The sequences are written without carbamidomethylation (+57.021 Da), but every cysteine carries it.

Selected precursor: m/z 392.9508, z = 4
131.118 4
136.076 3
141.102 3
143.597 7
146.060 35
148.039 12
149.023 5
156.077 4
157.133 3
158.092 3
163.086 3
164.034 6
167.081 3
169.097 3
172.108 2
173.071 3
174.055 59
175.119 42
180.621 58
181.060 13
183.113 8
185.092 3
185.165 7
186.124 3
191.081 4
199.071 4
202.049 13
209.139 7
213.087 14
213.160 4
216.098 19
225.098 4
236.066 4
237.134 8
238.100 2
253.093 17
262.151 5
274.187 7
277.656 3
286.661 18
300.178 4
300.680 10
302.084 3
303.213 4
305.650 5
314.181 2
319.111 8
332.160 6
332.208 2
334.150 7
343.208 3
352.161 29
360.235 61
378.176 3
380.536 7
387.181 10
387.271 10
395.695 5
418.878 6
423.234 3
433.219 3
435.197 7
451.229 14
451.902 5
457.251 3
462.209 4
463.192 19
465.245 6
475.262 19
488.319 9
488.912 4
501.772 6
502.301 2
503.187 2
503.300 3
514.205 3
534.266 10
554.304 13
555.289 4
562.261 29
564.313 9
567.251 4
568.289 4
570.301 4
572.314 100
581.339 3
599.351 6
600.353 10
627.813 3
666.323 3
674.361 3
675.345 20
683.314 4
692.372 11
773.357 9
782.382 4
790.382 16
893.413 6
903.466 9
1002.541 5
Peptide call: SQVDHVIW[Dioxidation]PDGKR
ID confidence: good, 90%
Modified residues: dioxidation on W8
Formula: C68H105N21O22
Calculated mass: 1567.7743 Da
Bond coverage: 11 of 12
Observed mass: 1567.774 Da
Order not shown by the fragments: S1-Q2
Annotation:
y2-NH3²⁺	143.597
y1-NH3	158.092
y3-NH3²⁺	172.108
y1	175.119
y3²⁺	180.621
internal PD-CO	185.092
internal VI-CO	185.165
internal GK	186.124
b2-NH3	199.071
internal HV-CO	209.139
internal PD	213.087
internal VI	213.160
b2	216.098
internal DH-CO	225.098
internal HV	237.134
internal DH	253.093
y5-H2O²⁺	277.656
y5²⁺	286.661
y2	303.213
internal IW[Dioxidation]	332.160
y3-NH3	343.208
internal VDH	352.161
y3	360.235
y9³⁺	380.536
y6-NH3²⁺	387.181
y6²⁺	395.695
y10³⁺	418.878
internal VDHV	451.229
y11³⁺	451.902
y4-H2O	457.251
internal DHVI	465.245
y4	475.262
y8²⁺	501.772
y5-H2O	554.304
y5-NH3	555.289
b5	567.251
internal HVIW[Dioxidation]	568.289
y9²⁺	570.301
y5	572.314
y10²⁺	627.813
b6	666.323
y6-NH3	773.357
y6	790.382
y7	903.466
y8	1002.541

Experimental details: The analysed material came from Mus musculus. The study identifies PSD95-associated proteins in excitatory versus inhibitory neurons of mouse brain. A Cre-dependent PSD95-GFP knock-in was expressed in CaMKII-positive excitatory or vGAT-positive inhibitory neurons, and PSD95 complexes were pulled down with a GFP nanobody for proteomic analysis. The sample: genotype: PSD95-GFP knock-in, Cre in vGAT inhibitory neurons; neuron type: inhibitory; extract: GFP nanobody pull-down of PSD95 complexes. The protease here was trypsin. Spectra were acquired by HCD fragmentation; the instrument was LTQ.